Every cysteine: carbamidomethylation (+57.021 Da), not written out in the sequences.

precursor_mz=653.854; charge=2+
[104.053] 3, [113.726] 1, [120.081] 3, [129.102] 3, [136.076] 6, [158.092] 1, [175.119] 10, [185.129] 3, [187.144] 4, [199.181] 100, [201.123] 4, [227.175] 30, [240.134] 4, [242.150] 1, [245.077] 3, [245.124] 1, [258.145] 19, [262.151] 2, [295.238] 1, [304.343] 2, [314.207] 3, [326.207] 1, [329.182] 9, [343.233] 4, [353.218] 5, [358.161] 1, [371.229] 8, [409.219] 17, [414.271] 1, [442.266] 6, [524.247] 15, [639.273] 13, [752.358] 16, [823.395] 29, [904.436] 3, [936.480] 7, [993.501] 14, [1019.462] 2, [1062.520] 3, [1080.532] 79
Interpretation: IISGLAIDDFSR
Est. probability: 0.99
Other candidates: none found
Modified residues: none
Molecular formula: C58H95N15O19
Calculated monoisotopic mass: 1305.6929 Da
Intensity explained: 92%
Cleavages seen: 10 of 11
Precursor neutral mass: 1305.693 Da
Residues whose order the peaks leave open: none
Peak labels: y1 (175.12), y2 (262.15), y3 (409.22), y4 (524.25), y5 (639.27), y6 (752.36), y7 (823.40), y8 (936.48), y9 (993.50), y10 (1080.53), b2 (227.18), b3 (314.21), b4 (371.23), y1-NH3 (158.09), y2-NH3 (245.12), y10-H2O (1062.52), b4-H2O (353.22), a2 (199.18), a4 (343.23), internal LA (185.13), internal IS (201.12), internal ISG-H2O (240.13), internal GLA (242.15), internal ISG (258.15), internal SGLA (329.18), Imm-F (120.08)

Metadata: Proteins were proteolysed with trypsin. Mass spectrometer used: Q Exactive.